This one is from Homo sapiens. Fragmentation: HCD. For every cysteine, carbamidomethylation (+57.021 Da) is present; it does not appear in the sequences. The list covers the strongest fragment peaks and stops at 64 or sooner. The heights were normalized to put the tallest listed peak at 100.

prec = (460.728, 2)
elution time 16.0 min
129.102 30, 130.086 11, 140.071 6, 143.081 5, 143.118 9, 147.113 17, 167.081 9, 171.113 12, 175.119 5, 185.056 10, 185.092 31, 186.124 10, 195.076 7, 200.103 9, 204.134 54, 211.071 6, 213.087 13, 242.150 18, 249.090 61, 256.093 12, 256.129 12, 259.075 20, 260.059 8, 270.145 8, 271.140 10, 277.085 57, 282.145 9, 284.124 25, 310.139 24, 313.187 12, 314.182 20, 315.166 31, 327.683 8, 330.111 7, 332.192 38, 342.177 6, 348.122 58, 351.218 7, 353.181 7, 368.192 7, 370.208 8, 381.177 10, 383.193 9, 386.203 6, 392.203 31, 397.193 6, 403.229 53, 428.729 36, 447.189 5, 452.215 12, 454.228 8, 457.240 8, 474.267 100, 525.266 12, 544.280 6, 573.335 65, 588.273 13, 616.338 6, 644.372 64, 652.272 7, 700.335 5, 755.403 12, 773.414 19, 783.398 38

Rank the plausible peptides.
  M(ox)EAVAAQGK | 0.99

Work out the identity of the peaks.
147.113 y1, 204.134 y2, 332.192 y3, 403.229 y4, 474.267 y5, 573.335 y6, 644.372 y7, 773.414 y8, 277.085 b2, 348.122 b3, 447.189 b4, 129.102 y1-H2O, 130.086 y1-NH3, 186.124 y2-H2O, 314.182 y3-H2O, 315.166 y3-NH3, 386.203 y4-NH3, 457.240 y5-NH3, 755.403 y8-H2O, 213.087 b2-CH4SO, 259.075 b2-H2O, 284.124 b3-CH4SO, 330.111 b3-H2O, 383.193 b4-CH4SO, 454.228 b5-CH4SO, 525.266 b6-CH4SO, 249.090 a2, 428.729 precursor-CH4SO++, 452.215 precursor-NH3++, 143.081 AA internal, 143.118 AV-CO internal, 171.113 AV internal, 200.103 AQ internal, 242.150 AVA internal, 271.140 AAQ internal, 313.187 AVAA internal, 370.208 VAAQ internal

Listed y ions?
y1, y2, y3, y4, y5, y6, y7 and y8.